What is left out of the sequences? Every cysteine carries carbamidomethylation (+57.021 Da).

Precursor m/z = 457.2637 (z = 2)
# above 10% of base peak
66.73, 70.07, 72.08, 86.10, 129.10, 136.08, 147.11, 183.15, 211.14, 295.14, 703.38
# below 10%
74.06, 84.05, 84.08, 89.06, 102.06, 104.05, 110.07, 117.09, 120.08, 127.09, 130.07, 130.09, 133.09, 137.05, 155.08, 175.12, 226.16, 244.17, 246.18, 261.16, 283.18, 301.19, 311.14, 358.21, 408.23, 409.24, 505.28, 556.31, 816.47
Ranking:
  PLFFYVK [confident, 99%]
PTMs: none | Monoisotopic mass: 912.5109 Da | Precursor error: +2.1 ppm | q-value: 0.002 | Protein: Phosphate ABC transporter substrate-binding protein, PhoT family (Pden_4330, A1BA50) | Order taken from the database: none
Interpreted peaks: y(1) at 147.11, y(2) at 246.18, y(3) at 409.24, y(4) at 556.31, y(5) at 703.38, y(6) at 816.47, b(2) at 211.14, b(3) at 358.21, b(4) at 505.28, y(1)-H2O at 129.10, y(1)-NH3 at 130.09, a(2) at 183.15, internal LF at 261.16, internal FF at 295.14, internal FY at 311.14, internal LFF at 408.23, imm. P at 70.07, imm. V at 72.08, imm. K-NH3 at 84.08, imm. L/I at 86.10, imm. F at 120.08, imm. Y at 136.08

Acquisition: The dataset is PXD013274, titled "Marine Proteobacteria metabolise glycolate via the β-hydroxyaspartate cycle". In terms of species, the sample is from Paracoccus denitrificans PD1222. The sample: strain: PD1222; material: cells; time: mid-exponential phase; extract: SDS lysate, tryptic peptides (SP3). The protein sample was treated with trypsin for digestion. The peptides were measured on Q Exactive.